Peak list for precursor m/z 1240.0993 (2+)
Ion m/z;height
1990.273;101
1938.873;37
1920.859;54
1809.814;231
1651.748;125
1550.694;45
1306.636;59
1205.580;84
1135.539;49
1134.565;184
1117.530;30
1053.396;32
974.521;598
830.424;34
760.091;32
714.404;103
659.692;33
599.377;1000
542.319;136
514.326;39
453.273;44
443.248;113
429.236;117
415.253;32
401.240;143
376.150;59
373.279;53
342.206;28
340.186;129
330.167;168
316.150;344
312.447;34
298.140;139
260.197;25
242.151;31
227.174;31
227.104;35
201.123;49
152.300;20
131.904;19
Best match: VTDLLQGTTDETAC(cam)PYDPELLK
Match confidence: 99%
Calculated mass: 2478.1836 Da
Organism: Trichoplusia ni
Residues whose order the peaks leave open: V1-T2, G7-T8, D10-E11, A13-C14, P15-Y16, P18-E19, L21-K22
Peak annotations: 260.197 = y2; 373.279 = y3; 599.377 = y5; 714.404 = y6; 974.521 = y8; 1205.580 = y10; 1306.636 = y11; 1550.694 = y13; 1651.748 = y14; 1809.814 = y16; 201.123 = b2; 316.150 = b3; 429.236 = b4; 542.319 = b5; 1117.530 = y9-NH3; 1920.859 = y17-NH3; 298.140 = b3-H2O; 401.240 = a4; 514.326 = a5; 227.104 = internal-PE; 227.174 = internal-LL; 242.151 = internal-LQ; 330.167 = internal-TDL; 340.186 = internal-PEL; 376.150 = internal-PYD; 443.248 = internal-TDLL; 453.273 = internal-PELL

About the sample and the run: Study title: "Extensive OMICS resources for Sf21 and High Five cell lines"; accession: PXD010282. The study covers Spodoptera frugiperda and Trichoplusia ni. Recorded for this sample: strain: High Five; material: cells; extract: tryptic peptides, high pH reversed-phase prefractionated; method: MaxQuant Andromeda peak list, HCD FTMS. Proteins were cut into peptides with trypsin. Fragments with a clear isotope pattern were recalculated as singly charged ions.